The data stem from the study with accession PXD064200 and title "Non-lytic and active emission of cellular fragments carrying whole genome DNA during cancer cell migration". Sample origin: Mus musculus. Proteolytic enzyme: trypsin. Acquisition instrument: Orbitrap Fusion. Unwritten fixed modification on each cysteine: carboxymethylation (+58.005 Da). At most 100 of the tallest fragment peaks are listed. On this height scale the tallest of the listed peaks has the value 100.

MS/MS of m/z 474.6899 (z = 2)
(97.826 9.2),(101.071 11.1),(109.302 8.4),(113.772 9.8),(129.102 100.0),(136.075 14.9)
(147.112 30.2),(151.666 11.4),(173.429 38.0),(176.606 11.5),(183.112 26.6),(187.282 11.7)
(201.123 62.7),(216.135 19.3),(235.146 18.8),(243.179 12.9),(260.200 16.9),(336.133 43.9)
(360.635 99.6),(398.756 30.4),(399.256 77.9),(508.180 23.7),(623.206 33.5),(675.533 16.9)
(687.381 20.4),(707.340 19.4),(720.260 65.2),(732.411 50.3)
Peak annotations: a2 201.123; y2 336.133; y6^2 360.635; y4 508.180; y5 623.206; y6 720.260
Leading candidate: EVPDGDCR
ID confidence: strong, 95%
Molecular formula: C36H57N11O17S; Share of listed intensity explained: 37%; Bonds covered: 4 of 7; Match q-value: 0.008; From protein: Fascin (Fscn1, Q61553); Residues: 83-90; Species: Mus musculus; Precursor neutral mass: 947.365 Da; Stretches of unproven order: E1-V2, G5-D6, C7-R8